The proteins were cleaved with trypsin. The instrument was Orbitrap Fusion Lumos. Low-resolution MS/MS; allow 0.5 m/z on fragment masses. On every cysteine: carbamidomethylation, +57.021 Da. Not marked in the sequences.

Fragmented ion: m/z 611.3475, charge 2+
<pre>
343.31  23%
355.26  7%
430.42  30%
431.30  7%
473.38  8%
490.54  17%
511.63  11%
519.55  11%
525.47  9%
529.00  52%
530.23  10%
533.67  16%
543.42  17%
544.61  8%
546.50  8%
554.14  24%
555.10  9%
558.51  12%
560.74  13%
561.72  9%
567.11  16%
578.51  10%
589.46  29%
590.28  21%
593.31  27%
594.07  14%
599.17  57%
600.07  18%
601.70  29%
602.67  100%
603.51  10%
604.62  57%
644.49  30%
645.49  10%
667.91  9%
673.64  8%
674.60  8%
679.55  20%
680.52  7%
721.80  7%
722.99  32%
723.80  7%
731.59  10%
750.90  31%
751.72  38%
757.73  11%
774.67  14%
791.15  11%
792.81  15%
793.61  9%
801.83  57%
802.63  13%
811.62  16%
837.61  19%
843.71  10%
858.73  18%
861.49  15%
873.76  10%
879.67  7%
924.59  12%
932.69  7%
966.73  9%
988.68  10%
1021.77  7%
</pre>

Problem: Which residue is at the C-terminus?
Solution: Arginine (R)

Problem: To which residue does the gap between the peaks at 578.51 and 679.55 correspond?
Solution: Peak-to-peak difference 101.04; matches threonine (T), residue mass 101.05.

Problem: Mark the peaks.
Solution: 602.67: p-H2O++, 644.49: y6, 430.42: y4, 343.31: y3, 679.55: b6, 858.73: y8, 543.42: y5, 774.67: b7-H2O, 757.73: y7, 511.63: y9++, 578.51: b5, 645.49: y6 isotope, 525.47: y5-H2O, 1021.77: y9, 680.52: b6 isotope, 431.30: y4 isotope, 932.69: b9-H2O, 879.67: b8

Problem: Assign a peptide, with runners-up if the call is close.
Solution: LSYTLTISAPR
Match confidence: very high

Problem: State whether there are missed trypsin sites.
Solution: None were missed.

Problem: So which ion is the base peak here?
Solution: The annotation at m/z 602.67 is p-H2O++, which stands for the whole peptide after loss of water.

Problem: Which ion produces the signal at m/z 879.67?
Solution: The identity of the m/z 879.67 peak is b8: the first 8 residues (LSYTLTIS), charge 1+.

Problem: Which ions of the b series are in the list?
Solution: b5, b6 and b8.